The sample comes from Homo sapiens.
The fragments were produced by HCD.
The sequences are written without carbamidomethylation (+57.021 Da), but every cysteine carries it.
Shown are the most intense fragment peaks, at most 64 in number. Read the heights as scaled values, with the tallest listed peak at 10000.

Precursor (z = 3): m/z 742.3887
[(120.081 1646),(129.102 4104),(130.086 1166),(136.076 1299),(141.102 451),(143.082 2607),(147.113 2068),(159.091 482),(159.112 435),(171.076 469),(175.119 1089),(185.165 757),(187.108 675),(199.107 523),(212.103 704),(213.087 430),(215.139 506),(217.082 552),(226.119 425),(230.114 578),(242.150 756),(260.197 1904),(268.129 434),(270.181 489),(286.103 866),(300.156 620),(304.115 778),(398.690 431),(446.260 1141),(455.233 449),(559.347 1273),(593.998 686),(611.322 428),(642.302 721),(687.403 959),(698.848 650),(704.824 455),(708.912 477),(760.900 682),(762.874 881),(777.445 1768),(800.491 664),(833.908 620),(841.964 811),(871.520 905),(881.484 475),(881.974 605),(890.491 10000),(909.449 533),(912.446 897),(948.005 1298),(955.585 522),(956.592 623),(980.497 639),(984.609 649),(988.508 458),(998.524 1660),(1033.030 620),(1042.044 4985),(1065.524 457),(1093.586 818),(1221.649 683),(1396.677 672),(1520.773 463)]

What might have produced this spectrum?
[Carbamyl]-VSTDPEHRFELALQLGELK
Estimated probability: 0.99
Other possibilities: nothing close

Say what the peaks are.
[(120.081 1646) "immonium F",(129.102 4104) "y1-H2O",(130.086 1166) "y1-NH3",(136.076 1299) "?",(141.102 451) "?",(143.082 2607) "b1",(147.113 2068) "y1",(159.091 482) "?",(159.112 435) "?",(171.076 469) "?",(175.119 1089) "?",(185.165 757) "?",(187.108 675) "?",(199.107 523) "?",(212.103 704) "b2-H2O",(213.087 430) "int(DP)",(215.139 506) "?",(217.082 552) "int(TD)",(226.119 425) "?",(230.114 578) "b2",(242.150 756) "int(LQ)",(260.197 1904) "y2",(268.129 434) "?",(270.181 489) "?",(286.103 866) "int(STD-H2O)",(300.156 620) "int(LGE)",(304.115 778) "int(STD)",(398.690 431) "?",(446.260 1141) "y4",(455.233 449) "?",(559.347 1273) "y5",(593.998 686) "?",(611.322 428) "?",(642.302 721) "?",(687.403 959) "y6",(698.848 650) "?",(704.824 455) "b12-NH3(2+)",(708.912 477) "y12(2+)",(760.900 682) "?",(762.874 881) "?",(777.445 1768) "y13(2+)",(800.491 664) "y7",(833.908 620) "b14(2+)",(841.964 811) "y14(2+)",(871.520 905) "y8",(881.484 475) "y15-H2O(2+)",(881.974 605) "y15-NH3(2+)",(890.491 10000) "y15(2+)",(909.449 533) "?",(912.446 897) "?",(948.005 1298) "y16(2+)",(955.585 522) "?",(956.592 623) "?",(980.497 639) "?",(984.609 649) "y9",(988.508 458) "?",(998.524 1660) "y17(2+)",(1033.030 620) "y18-H2O(2+)",(1042.044 4985) "y18(2+)",(1065.524 457) "?",(1093.586 818) "?",(1221.649 683) "?",(1396.677 672) "?",(1520.773 463) "?"]

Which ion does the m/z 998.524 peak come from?
Identity of m/z 998.524: y17(2+) - the last 17 residues (TDPEHRFELALQLGELK), charge 2+.

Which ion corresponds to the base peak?
Assignment for m/z 890.491: y15(2+), i.e. the last 15 residues (PEHRFELALQLGELK), charge 2+.

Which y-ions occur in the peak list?
y1, y2, y4, y5, y6, y7, y8, y9, y12, y13, y14, y15, y16, y17 and y18.

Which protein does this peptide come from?
Coatomer subunit beta' (COPB2, P35606), residues 637 to 655.